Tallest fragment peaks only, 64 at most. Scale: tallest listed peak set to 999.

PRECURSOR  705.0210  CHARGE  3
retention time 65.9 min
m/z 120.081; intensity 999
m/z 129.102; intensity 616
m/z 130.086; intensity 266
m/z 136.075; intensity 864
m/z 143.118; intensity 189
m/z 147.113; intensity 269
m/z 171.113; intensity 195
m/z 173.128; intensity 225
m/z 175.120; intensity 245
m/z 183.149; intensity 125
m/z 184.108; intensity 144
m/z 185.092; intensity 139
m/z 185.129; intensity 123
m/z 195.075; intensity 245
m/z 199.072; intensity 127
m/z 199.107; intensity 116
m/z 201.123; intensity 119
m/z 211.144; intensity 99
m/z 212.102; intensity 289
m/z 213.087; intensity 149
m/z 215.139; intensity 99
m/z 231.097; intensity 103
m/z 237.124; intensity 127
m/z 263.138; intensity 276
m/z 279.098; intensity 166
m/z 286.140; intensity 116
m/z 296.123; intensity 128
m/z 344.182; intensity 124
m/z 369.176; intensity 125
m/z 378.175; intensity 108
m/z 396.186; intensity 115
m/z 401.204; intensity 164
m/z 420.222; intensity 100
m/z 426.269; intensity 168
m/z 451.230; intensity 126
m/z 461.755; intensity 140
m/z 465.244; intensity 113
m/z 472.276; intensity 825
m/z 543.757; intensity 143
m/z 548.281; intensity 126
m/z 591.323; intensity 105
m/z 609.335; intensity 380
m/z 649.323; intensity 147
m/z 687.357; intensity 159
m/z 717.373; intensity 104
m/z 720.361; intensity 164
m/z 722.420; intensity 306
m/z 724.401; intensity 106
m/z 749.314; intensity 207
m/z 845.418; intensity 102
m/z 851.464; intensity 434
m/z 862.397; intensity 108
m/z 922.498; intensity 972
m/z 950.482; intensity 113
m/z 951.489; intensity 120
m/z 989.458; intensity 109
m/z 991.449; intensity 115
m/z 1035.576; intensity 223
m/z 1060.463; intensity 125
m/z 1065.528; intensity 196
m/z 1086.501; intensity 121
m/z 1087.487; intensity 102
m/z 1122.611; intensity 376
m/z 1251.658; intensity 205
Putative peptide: NPTTYDGLESIAEIHPS(+27.99)IK
Match probability: 0.85
Modified residues: formylation on S17 | Formula: C93H145N23O33 | Mass error: +1.7 ppm | Backbone bonds with an ion: 11 of 18 | Observed mass: 2112.041 Da | Stretches of unproven order: N1-P2, T3-G7, P16-I18
Explained peaks:
m/z 120.081; intensity 999; assignment ?
m/z 129.102; intensity 616; assignment y1-H2O
m/z 130.086; intensity 266; assignment y1-NH3
m/z 136.075; intensity 864; assignment imm(Y)
m/z 143.118; intensity 189; assignment GL-CO internal
m/z 147.113; intensity 269; assignment y1
m/z 171.113; intensity 195; assignment GL internal
m/z 173.128; intensity 225; assignment SI-CO internal
m/z 175.120; intensity 245; assignment ?
m/z 183.149; intensity 125; assignment ?
m/z 184.108; intensity 144; assignment a2
m/z 185.092; intensity 139; assignment PS(+27.99)-CO internal
m/z 185.129; intensity 123; assignment IA internal
m/z 195.075; intensity 245; assignment b2-NH3
m/z 199.072; intensity 127; assignment ?
m/z 199.107; intensity 116; assignment PT internal
m/z 201.123; intensity 119; assignment SI internal
m/z 211.144; intensity 99; assignment ?
m/z 212.102; intensity 289; assignment b2
m/z 213.087; intensity 149; assignment PS(+27.99) internal
m/z 215.139; intensity 99; assignment ?
m/z 231.097; intensity 103; assignment ?
m/z 237.124; intensity 127; assignment ?
m/z 263.138; intensity 276; assignment ?
m/z 279.098; intensity 166; assignment YD internal
m/z 286.140; intensity 116; assignment DGL internal
m/z 296.123; intensity 128; assignment b3-NH3
m/z 344.182; intensity 124; assignment ?
m/z 369.176; intensity 125; assignment ?
m/z 378.175; intensity 108; assignment ?
m/z 396.186; intensity 115; assignment b4-H2O
m/z 401.204; intensity 164; assignment ESIA internal
m/z 420.222; intensity 100; assignment ?
m/z 426.269; intensity 168; assignment ?
m/z 451.230; intensity 126; assignment AEIH internal
m/z 461.755; intensity 140; assignment y8^2
m/z 465.244; intensity 113; assignment ?
m/z 472.276; intensity 825; assignment y4
m/z 543.757; intensity 143; assignment ?
m/z 548.281; intensity 126; assignment ?
m/z 591.323; intensity 105; assignment y5-H2O
m/z 609.335; intensity 380; assignment y5
m/z 649.323; intensity 147; assignment ?
m/z 687.357; intensity 159; assignment ?
m/z 717.373; intensity 104; assignment ?
m/z 720.361; intensity 164; assignment ?
m/z 722.420; intensity 306; assignment y6
m/z 724.401; intensity 106; assignment ?
m/z 749.314; intensity 207; assignment b7
m/z 845.418; intensity 102; assignment ?
m/z 851.464; intensity 434; assignment y7
m/z 862.397; intensity 108; assignment b8
m/z 922.498; intensity 972; assignment y8
m/z 950.482; intensity 113; assignment ?
m/z 951.489; intensity 120; assignment y17^2
m/z 989.458; intensity 109; assignment ?
m/z 991.449; intensity 115; assignment b9
m/z 1035.576; intensity 223; assignment y9
m/z 1060.463; intensity 125; assignment b10-H2O
m/z 1065.528; intensity 196; assignment ?
m/z 1086.501; intensity 121; assignment ?
m/z 1087.487; intensity 102; assignment ?
m/z 1122.611; intensity 376; assignment y10
m/z 1251.658; intensity 205; assignment y11

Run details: The study surveys histone post-translational modifications across brown algae and an outgroup to trace chromatin evolution. Histones from fertile gametophytes of several species were profiled by mass spectrometry to identify modifications, alongside ChIP-seq and RNA-seq. Sample details: organism: Undaria pinnatifida; medium: Provasoli enriched seawater; extract: acid-extracted histones, in-gel trypsin digest; method: Orbitrap Astral, data-dependent acquisition. Proteolysis was carried out with trypsin. Note that fragmentation was by HCD.